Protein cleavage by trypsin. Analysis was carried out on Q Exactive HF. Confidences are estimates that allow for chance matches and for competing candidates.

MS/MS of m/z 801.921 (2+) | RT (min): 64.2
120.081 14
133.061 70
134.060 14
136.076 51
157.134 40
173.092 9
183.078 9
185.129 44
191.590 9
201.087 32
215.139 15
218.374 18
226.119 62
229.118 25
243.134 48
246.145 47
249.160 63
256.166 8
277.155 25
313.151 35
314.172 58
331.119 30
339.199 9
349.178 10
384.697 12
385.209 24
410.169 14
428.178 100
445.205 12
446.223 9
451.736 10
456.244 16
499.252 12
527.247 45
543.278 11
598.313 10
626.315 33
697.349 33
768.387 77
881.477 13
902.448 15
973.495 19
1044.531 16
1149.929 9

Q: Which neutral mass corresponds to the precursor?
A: 1601.827 Da, the result of (m/z minus 1.00728) times 2.

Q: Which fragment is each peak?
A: y1 +N (133.061), y2 +L (246.145), y4 +EA (446.223), b2 +YL (277.155), b8 (902.448), b9 +A (973.495), b10 +A (1044.531), y2-NH3 (229.118), a2 (249.160), internal AAI (256.166), internal PQS (313.151), internal DVV (314.172), internal LPQ (339.199), internal DVVA (385.209), internal PQSD (428.178), internal PQSDV (527.247), internal PQSDVV (626.315), immonium Y (136.076)

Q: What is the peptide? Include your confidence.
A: YLPQSDVVAAIEALN
Estimated confidence: 99%
Could also be: none

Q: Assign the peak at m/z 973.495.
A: Assignment for m/z 973.495: b9, i.e. the first 9 residues (YLPQSDVVA), charge 1+.

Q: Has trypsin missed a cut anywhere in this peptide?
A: There are none.